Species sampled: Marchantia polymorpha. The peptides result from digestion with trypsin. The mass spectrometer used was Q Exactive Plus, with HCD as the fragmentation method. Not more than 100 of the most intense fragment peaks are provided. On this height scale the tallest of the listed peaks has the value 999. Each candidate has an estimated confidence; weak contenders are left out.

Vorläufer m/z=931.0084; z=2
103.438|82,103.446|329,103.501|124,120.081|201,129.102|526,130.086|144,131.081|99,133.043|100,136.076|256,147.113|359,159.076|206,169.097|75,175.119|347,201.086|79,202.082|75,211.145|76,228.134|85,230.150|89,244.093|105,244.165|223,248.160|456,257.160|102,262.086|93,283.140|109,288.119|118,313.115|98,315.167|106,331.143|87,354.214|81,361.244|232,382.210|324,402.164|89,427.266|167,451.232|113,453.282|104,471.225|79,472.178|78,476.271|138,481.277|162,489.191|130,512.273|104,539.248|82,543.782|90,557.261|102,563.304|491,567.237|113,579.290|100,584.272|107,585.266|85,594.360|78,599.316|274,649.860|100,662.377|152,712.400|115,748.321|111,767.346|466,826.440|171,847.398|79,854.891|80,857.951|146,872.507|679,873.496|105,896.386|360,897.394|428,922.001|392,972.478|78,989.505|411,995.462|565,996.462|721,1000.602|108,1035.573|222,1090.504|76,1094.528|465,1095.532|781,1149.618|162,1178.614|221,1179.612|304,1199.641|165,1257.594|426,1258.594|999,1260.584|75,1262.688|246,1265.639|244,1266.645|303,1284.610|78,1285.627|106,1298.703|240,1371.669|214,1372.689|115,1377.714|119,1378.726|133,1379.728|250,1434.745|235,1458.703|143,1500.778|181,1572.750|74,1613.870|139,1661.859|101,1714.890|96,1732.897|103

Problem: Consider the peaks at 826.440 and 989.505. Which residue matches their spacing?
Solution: That is a gap of 163.065, so it matches tyrosine (Y) (residue mass 163.063).

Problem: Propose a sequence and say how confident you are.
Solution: KAGGLGDLNYPLVSDLTK
Est. probability: 0.99

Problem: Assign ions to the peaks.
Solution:
  147.11 y1
  248.16 y2
  361.24 y3
  476.27 y4
  563.30 y5
  662.38 y6
  872.51 y8
  1035.57 y9
  1149.62 y10
  1262.69 y11
  1377.71 y12
  1434.75 y13
  1661.86 y16
  1732.90 y17
  257.16 b3
  427.27 b5
  599.32 b7
  712.40 b8
  826.44 b9
  989.51 b10
  543.78 b11++
  1199.64 b12
  1298.70 b13
  649.86 b13++
  1500.78 b15
  1613.87 b16
  1714.89 b17
  857.95 b17++
  129.10 y1-H2O
  130.09 y1-NH3
  230.15 y2-H2O
  972.48 b10-NH3
  922.00 prec-H2O++
  228.13 int GGL
  512.27 int PLVSD
  136.08 imm(Y)
  1378.73 y12 isotope
Apparently also in the isolation window: SAENSLYVVEGMQFER/2 at m/z 929.93, with b2 159.08, y1 175.12, b3 288.12, b4 402.16, y3 451.23, b5 489.19, y4 579.29, y6 767.35, y7 896.39, y8 995.46, y9 1094.53, y10 1257.59